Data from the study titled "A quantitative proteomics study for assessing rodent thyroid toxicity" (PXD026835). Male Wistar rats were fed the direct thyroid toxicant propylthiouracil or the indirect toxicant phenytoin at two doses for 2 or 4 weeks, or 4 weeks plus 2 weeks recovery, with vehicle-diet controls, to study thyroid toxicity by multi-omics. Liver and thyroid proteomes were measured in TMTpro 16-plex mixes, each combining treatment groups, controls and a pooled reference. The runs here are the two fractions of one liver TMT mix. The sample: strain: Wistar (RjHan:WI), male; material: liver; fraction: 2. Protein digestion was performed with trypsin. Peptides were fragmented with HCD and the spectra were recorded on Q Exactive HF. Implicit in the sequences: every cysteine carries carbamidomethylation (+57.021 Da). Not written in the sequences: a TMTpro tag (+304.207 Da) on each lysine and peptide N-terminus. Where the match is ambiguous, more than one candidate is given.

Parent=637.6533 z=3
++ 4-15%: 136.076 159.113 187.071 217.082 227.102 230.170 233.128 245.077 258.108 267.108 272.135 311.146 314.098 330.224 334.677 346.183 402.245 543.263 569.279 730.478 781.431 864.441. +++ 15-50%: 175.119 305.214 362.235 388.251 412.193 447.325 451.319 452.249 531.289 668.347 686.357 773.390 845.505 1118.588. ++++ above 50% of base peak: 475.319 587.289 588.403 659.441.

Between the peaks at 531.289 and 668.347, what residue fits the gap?
The spacing of 137.058 matches histidine (H), whose residue mass is 137.059.

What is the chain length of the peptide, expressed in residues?
Length: 13 residues.

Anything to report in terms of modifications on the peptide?
Yes, this peptide has oxidation on M1.

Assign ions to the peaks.
175.119 (y(1) +R), 402.245 (y(3) +VQ), 531.289 (y(4) +E), 668.347 (y(5) +H), 334.677 (y(5)^2), 781.431 (y(6) +I), 452.249 (b(1) +M(+15.99)), 864.441 (b(5)-64), 136.076 (imm Y), 305.214 (tag ion)

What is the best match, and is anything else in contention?
  M(+15.99)PYTDAMIHEVQR (98%)